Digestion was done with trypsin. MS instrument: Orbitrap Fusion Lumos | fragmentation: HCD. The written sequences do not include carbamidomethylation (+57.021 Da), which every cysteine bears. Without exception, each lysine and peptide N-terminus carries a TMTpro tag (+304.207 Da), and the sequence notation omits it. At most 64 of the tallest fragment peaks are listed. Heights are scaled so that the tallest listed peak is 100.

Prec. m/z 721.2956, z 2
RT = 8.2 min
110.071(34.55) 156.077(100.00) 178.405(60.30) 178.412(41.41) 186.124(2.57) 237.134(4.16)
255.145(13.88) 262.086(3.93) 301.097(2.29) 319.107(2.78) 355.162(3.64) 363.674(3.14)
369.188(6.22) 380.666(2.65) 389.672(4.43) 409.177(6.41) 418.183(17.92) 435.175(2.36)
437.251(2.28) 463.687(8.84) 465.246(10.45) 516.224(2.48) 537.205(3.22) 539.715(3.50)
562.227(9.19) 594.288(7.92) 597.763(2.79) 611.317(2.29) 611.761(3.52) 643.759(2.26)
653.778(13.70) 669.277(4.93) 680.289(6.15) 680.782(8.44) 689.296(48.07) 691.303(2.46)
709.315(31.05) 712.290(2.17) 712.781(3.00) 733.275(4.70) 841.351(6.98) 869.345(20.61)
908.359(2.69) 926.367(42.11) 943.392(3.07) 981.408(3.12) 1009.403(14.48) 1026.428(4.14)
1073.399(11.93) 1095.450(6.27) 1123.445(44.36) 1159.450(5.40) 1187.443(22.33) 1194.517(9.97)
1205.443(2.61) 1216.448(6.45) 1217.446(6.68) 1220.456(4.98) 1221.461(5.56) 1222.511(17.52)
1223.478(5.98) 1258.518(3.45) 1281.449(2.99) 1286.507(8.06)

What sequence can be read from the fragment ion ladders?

Precursor at m/z 721.2956 and 2+, hence neutral mass 1440.577 Da.

With water plus a proton (19.018) as the starting point, the y ladder from the C-terminus reads:
y1 156.077: +137.059 = H
y2 255.145: +99.068 = V
y3 369.188: +114.043 = N
y4 516.224: +147.036 = M(+15.99)
y6 733.275: +217.051 = maybe C(+57.02) + G; order not shown
Gap from the last y ion to MH+: 708.31 = a gap, left open

The b series goes from the N-terminus, and its starting value is a proton (1.007):
b1 465.246: +464.239 = C(+57.02) with the terminal +304.21
b2 594.288: +129.042 = E
b3 709.315: +115.027 = D
b4 869.345: +160.030 = C(+57.02)
b5 926.367: +57.022 = G
b6 1073.399: +147.032 = M(+15.99)
b7 1187.443: +114.044 = N
b8 1286.507: +99.064 = V
Subtracting water and the last b ion from MH+: 137.07 = H

CEDCGM[+15.9949]NVH, calculated mass 1440.576 Da, is the peptide that was matched.

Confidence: 0.99
Explained peaks:
y1: 156.077
prec-64^2: 689.296
b7-64: 1123.445
b5: 926.367
immonium H: 110.071
b3: 709.315
b7: 1187.443
b4: 869.345
b8-64: 1222.511
b6-64: 1009.403
y2: 255.145
b6: 1073.399
b1: 465.246
b8: 1286.507
b2: 594.288
a4: 841.351
y3: 369.188
a7: 1159.450
y6-64: 669.277
y6: 733.275
y2-18: 237.134
internal-M[+15.9949]N: 262.086
a8: 1258.518
prec-17^2: 712.781
internal-GM[+15.9949]N: 319.107
b5-18: 908.359
y4: 516.224
b3-18: 691.303
a1: 437.251
prec-18^2: 712.290